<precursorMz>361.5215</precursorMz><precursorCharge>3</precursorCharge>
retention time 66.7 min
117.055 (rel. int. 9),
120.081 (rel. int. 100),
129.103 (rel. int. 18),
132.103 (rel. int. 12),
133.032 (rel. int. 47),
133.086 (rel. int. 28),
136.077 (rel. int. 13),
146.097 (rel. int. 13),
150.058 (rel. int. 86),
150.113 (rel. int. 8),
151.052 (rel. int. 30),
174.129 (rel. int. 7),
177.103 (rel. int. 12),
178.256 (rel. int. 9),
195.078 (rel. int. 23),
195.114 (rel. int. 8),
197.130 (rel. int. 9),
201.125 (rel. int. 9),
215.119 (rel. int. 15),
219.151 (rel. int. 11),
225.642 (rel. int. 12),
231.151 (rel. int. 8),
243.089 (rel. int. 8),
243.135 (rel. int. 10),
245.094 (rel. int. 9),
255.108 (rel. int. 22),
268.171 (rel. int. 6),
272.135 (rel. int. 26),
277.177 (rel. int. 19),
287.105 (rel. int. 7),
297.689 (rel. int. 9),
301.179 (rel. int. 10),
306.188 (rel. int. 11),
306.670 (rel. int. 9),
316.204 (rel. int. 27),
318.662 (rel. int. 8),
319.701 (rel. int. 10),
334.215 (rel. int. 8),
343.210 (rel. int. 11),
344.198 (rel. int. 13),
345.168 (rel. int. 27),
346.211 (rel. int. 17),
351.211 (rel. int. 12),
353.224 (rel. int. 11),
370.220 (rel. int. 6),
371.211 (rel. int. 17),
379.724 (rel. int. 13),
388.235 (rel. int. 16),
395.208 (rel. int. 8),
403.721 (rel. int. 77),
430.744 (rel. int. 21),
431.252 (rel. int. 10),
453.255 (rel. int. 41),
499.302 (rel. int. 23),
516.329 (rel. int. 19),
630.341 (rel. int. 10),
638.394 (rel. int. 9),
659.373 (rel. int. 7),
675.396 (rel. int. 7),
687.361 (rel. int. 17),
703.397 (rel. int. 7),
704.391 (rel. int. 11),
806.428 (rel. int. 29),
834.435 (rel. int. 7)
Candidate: DRVKMGFVM
How sure: 99%
Lower-ranked matches: none
Modifications: none | Calculated mass: 1081.5413 Da | Error: +1.3 ppm | Cleavages seen: 7 of 8 | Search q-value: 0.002 | Neutral mass: 1081.543 Da | Stretches of unproven order: D1-R2
Marked peaks: 120.081 (imm(F)), 150.058 (y(1)+), 177.103 (b(3)-H2O++), 255.108 (b(2)-NH3+), 272.135 (b(2)+), 306.670 (b(5)-H2O++), 343.210 (a(3)+), 371.211 (b(3)+), 499.302 (b(4)+), 630.341 (b(5)+), 687.361 (b(6)+), 834.435 (b(7)+)

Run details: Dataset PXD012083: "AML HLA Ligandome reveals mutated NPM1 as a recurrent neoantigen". The biological source of the sample is Homo sapiens. Conditions of this sample: clinical group: acute myeloid leukemia; extract: HLA-bound peptides (immunoprecipitation). Protease digestion: not performed. Fragmentation | HCD.